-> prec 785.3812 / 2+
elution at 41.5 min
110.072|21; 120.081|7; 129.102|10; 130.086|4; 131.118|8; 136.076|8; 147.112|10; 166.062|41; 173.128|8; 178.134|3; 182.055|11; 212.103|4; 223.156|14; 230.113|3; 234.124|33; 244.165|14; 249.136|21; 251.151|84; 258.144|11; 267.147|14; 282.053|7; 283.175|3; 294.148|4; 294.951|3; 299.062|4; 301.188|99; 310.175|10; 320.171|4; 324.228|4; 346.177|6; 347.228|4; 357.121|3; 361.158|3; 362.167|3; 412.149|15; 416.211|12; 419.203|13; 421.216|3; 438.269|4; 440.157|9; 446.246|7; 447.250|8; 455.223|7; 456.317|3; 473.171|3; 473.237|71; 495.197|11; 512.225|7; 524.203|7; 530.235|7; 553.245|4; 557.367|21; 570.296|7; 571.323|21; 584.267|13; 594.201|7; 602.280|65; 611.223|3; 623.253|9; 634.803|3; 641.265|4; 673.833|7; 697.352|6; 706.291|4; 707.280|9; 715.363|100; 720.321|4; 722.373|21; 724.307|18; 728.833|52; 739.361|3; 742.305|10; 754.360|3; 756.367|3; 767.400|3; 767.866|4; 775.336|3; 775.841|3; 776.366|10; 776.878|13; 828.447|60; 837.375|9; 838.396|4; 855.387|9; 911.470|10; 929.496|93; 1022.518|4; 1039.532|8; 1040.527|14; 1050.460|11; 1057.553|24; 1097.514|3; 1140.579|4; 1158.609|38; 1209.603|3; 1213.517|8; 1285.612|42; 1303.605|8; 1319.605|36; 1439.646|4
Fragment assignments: y1 (147.112), y2 (244.165), y3 (301.188), y4 (416.211), y5 (473.237), y6 (602.280), y7 (715.363), y8 (828.447), y9 (929.496), y12 (1319.605), y13^2 (728.833), b2 (251.151), b4 (512.225), b5 (641.265), b6 (742.305), b7 (855.387), b9 (1097.514), y1-18 (129.102), y1-17 (130.086), y3-18 (283.175), y5-18 (455.223), y6-18 (584.267), y7-18 (697.352), y9-18 (911.470), y10-18 (1040.527), y13-17 (1439.646), y13-17^2 (720.321), b5-18 (623.253), b6-18 (724.307), b7-18^2 (419.203), a2 (223.156), parent-18^2 (776.366), parent-17^2 (776.878), H immonium (110.072)
Peptide call: IHC(+57.02)TQ(+0.98)TLLEGDGPK
Confidence: secure, 99%
Alternatives: n/a
Formula: C66H108N18O24S
Monoisotopic mass: 1568.7505 Da
Precursor mass error: -1.7 ppm
Explained intensity: 60%
Bonds covered: 12 of 13
Source protein: Cellular retinoic acid-binding protein 1 (CRABP1, P29762)
Protein's organism: Homo sapiens
Precursor neutral mass: 1568.748 Da
Stretches of unproven order: C3-T4

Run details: The analysed material came from Homo sapiens. The digestion used trypsin. Peptides were fragmented with HCD.